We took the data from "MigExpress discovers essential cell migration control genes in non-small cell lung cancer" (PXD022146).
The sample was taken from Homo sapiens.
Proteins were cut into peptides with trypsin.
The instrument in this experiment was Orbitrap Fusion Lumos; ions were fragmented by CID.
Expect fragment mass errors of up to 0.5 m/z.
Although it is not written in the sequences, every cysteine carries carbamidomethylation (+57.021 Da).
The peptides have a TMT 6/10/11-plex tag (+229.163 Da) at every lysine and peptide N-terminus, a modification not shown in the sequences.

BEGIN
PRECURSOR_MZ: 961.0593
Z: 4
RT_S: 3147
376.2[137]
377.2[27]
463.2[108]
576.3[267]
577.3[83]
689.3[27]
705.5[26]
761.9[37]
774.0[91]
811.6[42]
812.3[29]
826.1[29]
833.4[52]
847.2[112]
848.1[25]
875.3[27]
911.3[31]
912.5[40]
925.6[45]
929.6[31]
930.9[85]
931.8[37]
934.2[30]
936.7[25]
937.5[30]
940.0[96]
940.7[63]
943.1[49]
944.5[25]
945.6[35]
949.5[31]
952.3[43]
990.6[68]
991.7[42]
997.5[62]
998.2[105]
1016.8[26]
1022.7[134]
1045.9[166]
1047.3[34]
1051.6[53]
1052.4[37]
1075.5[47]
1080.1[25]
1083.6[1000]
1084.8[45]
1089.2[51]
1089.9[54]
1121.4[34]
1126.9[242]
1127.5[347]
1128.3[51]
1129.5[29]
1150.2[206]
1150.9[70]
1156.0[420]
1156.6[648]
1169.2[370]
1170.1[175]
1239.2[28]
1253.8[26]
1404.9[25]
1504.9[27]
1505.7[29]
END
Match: DGHLPISEFALLVAGETKPSSSLSIGSIISK
Assignment confidence: very high
Molecular formula: C165[13C]12H293N38[15N]3O52; Monoisotopic mass: 3840.1857 Da; Mass error: +5.8 ppm; Explained intensity: 38%; Organism: Homo sapiens; Order not fixed by the main ion series: D1-S7, E8-L11, V13-A14, G15-E16, P19-L23, S24-I25
Peak assignments: y1 376.2, y2 463.2, y3 576.3, y4 689.3, y6 833.4, b7 949.5, b11 2+ 705.5, b12 2+ 761.9, b14 2+ 847.2, b16 2+ 940.0, b17 2+ 990.6, b18 2+ 1169.2, b23 2+ 1404.9, b26 3+ 1022.7, b29 3+ 1126.9, b30 3+ 1156.0, y7-NH3 929.6, y19 3+ or b18-H2O 3+ 774.0, b16-H2O 2+ or b23-H2O 3+ 930.9, y1 iso1 377.2, y3 iso1 577.3